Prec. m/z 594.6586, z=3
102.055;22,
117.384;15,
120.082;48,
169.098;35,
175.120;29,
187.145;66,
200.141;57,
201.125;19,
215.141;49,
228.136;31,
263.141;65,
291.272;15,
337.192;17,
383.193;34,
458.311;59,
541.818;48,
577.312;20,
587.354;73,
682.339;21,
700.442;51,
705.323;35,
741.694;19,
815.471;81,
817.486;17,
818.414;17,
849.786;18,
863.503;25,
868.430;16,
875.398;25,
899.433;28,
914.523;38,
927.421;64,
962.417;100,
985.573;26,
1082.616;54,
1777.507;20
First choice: TLMGEPAPAVDLEALVR (0.99)
Modified residues: none; Mass error: +8.2 ppm; Matched intensity: 47%; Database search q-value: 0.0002; From protein: Indolepyruvate oxidoreductase subunit IorA (SAMN02745219_02830, A0A1M6KAT7); Residues: 472-488
Fragment annotation:
- y7, 815.47
- y5, 587.35
- a2, 187.15
- y4, 458.31
- y10, 1082.62
- y6, 700.44
- b2, 215.14
- y10++, 541.82
- int. PA, 169.10
- int. PAVD, 383.19
- y1, 175.12
- y9, 985.57
- imm. E, 102.06
- b9, 868.43

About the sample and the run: The sample under study is from Desulfofundulus sp. TPOSR. Recorded for this sample: strain: TPOSR (DSM 110707); genome: GCF_011393055.1; material: cells; treatment: lactate (20 mM) as electron donor; time: mid-exponential phase. The proteins had been digested by trypsin. Measured on Orbitrap Exploris 480 (HCD).